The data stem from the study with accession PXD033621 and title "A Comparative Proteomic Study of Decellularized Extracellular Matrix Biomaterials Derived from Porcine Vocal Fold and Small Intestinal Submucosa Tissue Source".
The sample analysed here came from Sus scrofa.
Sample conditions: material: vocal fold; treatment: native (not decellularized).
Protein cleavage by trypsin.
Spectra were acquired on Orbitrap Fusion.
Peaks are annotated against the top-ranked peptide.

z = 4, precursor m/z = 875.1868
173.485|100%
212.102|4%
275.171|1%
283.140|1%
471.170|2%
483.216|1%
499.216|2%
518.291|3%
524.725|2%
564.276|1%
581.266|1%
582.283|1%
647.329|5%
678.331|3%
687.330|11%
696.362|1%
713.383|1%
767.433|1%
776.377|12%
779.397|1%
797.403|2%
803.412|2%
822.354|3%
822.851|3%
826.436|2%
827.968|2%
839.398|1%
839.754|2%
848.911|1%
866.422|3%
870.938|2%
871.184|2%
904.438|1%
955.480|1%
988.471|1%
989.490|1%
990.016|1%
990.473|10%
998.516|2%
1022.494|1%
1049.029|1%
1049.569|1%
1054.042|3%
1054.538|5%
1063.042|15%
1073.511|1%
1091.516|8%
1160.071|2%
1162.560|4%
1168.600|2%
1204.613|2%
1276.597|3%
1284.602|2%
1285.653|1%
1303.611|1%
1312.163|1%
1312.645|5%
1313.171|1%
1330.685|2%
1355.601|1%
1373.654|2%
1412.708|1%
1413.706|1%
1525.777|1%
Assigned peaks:
PNA internal 283.140
PDEE internal 471.170
b_5-H2O 483.216
PNATD internal 499.216
y_4 518.291
b_6-H2O 582.283
y_5 647.329
y_12-H2O++ 678.331
y_12++ 687.330
b_7-NH3 696.362
b_7 713.383
y_6 776.377
b_21+++ 779.397
b_15++ 827.968
p-NH3++++ 870.938
p-NH3++++ 13C 871.184
b_18-NH3++ 990.016
y_8 990.473
b_18++ 998.516
b_19-H2O++ 1054.042
b_19-NH3++ 1054.538
b_19++ 1063.042
y_9-H2O 1073.511
y_9 1091.516
b_21-NH3++ 1160.071
y_10 1162.560
b_21++ 1168.600
y_11 1276.597
b_24++ 1312.163
b_12 1330.685
y_12 1373.654
Likeliest peptide: EGLNSVIKPTQYKPVPDEEPNATDVEETLER
Posterior probability: 90%
Formula: C151H241N39O56; Monoisotopic mass: 3496.7209 Da; Intensity explained: 42%; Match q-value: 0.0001; Order not shown by the fragments: E1-I7, K8-Y12, K13-V15, P16-E18, T28-R31